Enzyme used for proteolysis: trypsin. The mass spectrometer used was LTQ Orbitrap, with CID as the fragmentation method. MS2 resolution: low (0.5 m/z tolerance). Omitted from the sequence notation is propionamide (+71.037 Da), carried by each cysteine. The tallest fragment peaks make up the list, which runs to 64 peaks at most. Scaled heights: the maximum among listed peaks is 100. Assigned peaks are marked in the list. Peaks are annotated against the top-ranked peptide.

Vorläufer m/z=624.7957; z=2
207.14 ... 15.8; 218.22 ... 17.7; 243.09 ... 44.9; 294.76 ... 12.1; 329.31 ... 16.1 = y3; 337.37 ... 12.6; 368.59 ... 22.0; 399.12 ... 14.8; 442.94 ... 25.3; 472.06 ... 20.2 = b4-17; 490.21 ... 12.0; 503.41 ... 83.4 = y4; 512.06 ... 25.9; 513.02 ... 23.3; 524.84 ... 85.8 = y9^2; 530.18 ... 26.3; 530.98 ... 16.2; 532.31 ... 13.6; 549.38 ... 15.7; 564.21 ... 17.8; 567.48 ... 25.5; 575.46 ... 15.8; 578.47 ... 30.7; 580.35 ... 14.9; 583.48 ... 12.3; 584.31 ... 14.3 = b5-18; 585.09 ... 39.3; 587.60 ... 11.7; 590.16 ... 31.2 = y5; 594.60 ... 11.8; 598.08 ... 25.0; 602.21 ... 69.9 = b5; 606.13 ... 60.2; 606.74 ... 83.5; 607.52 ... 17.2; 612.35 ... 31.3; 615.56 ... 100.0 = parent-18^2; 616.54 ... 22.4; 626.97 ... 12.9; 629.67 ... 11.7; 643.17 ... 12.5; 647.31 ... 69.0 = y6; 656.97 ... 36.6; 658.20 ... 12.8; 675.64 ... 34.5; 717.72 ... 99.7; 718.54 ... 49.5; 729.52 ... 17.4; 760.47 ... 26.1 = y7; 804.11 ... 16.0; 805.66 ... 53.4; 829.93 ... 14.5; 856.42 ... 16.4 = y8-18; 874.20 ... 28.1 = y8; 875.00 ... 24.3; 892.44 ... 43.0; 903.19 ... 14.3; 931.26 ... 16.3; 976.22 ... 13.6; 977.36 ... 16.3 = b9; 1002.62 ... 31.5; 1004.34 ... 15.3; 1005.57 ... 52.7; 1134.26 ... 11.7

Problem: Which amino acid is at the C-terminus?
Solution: Arginine, symbol R.

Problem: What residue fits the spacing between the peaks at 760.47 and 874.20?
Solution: Difference 113.73, in line with asparagine (N) (residue mass 114.04).

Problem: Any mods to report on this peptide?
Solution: Modifications to report: none.

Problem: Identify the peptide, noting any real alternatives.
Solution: SLCNLGSCGPR
Chance of being right: 0.99